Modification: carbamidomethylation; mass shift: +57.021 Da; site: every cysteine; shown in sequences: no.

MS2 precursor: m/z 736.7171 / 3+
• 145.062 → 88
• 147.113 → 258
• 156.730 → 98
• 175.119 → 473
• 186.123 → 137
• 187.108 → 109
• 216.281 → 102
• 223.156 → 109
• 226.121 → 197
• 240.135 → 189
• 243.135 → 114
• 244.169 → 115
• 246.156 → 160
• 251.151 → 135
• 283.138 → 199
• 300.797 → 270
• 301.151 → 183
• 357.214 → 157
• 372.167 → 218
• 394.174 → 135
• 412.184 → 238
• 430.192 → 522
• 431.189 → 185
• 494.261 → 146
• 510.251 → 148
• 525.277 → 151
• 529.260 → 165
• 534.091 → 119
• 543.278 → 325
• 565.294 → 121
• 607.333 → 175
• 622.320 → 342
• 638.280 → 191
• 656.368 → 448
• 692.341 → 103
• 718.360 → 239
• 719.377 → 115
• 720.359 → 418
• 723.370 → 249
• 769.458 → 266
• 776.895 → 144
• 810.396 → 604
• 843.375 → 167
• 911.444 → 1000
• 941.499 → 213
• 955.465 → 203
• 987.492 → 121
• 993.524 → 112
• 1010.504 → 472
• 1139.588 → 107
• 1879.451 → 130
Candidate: GDKELLIGN(deam)EKVTSTGTSTTR
Confidence in the match: confident, 98%
PTMs: deamidation on N9 | Matched intensity: 59% | Cleavages seen: 13 of 20 | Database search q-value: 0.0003 | Order taken from the database: G1-K3, G8-N9, E10-K11, T17-T20
Fragment assignments:
• 145.062 → 88 "a2+"
• 147.113 → 258 "none"
• 156.730 → 98 "none"
• 175.119 → 473 "y1+"
• 186.123 → 137 "none"
• 187.108 → 109 "none"
• 216.281 → 102 "none"
• 223.156 → 109 "none"
• 226.121 → 197 "none"
• 240.135 → 189 "none"
• 243.135 → 114 "internal-EL"
• 244.169 → 115 "none"
• 246.156 → 160 "none"
• 251.151 → 135 "none"
• 283.138 → 199 "b3-H2O+"
• 300.797 → 270 "none"
• 301.151 → 183 "b3+"
• 357.214 → 157 "internal-EKV"
• 372.167 → 218 "none"
• 394.174 → 135 "none"
• 412.184 → 238 "b4-H2O+"
• 430.192 → 522 "b4+"
• 431.189 → 185 "none"
• 494.261 → 146 "none"
• 510.251 → 148 "none"
• 525.277 → 151 "b5-H2O+"
• 529.260 → 165 "none"
• 534.091 → 119 "none"
• 543.278 → 325 "b5+"
• 565.294 → 121 "y5+"
• 607.333 → 175 "none"
• 622.320 → 342 "y6+"
• 638.280 → 191 "none"
• 656.368 → 448 "b6+"
• 692.341 → 103 "none"
• 718.360 → 239 "none"
• 719.377 → 115 "none"
• 720.359 → 418 "y14++"
• 723.370 → 249 "y7+"
• 769.458 → 266 "b7+"
• 776.895 → 144 "y15++"
• 810.396 → 604 "y8+"
• 843.375 → 167 "none"
• 911.444 → 1000 "y9+"
• 941.499 → 213 "b9+"
• 955.465 → 203 "none"
• 987.492 → 121 "none"
• 993.524 → 112 "none"
• 1010.504 → 472 "y10+"
• 1139.588 → 107 "none"
• 1879.451 → 130 "none"

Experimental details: Derived from Rattus norvegicus. Sample conditions: strain: Sprague-Dawley; material: liver; treatment: disulfiram; dose: 100 mg/kg body weight; medium: standard diet; time: 12 weeks. The proteins underwent trypsin digestion. The instrument was Q Exactive, and the fragmentation method was HCD.